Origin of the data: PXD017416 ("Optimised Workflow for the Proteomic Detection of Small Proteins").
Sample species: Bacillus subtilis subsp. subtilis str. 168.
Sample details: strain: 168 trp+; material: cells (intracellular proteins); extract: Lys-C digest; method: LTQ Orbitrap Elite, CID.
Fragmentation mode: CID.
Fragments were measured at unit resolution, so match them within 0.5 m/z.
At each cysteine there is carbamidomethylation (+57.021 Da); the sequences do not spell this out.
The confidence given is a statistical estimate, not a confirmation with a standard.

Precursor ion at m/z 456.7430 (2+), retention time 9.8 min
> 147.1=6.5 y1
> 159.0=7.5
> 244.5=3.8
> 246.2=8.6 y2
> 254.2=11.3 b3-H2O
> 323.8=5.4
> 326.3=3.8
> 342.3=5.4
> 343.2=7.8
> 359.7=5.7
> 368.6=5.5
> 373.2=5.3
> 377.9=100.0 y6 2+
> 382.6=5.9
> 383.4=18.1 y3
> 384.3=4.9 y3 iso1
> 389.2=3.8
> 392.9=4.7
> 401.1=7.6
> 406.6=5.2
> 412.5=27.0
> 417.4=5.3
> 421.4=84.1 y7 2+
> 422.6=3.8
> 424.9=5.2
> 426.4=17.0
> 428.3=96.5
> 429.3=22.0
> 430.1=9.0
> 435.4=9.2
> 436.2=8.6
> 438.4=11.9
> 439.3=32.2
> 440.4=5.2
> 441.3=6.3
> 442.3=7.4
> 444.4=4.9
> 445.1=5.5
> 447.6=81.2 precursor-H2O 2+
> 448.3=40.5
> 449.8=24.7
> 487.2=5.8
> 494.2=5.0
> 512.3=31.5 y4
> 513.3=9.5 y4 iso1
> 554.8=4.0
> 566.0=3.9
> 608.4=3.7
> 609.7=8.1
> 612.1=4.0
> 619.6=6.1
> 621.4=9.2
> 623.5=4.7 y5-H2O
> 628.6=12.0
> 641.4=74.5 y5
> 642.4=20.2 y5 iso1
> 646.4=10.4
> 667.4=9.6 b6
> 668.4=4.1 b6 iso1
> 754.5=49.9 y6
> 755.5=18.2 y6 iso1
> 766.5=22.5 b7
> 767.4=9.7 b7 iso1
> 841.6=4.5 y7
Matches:
1. ASLEEHVK, 0.99
Theoretical neutral mass: 911.4712 Da; Cleavages seen: 7 of 7; Protein match: NADH dehydrogenase (ahpF, P42974); Neutral mass: 911.471 Da; Cleavage: one end was not made by the enzyme; Order taken from the database: none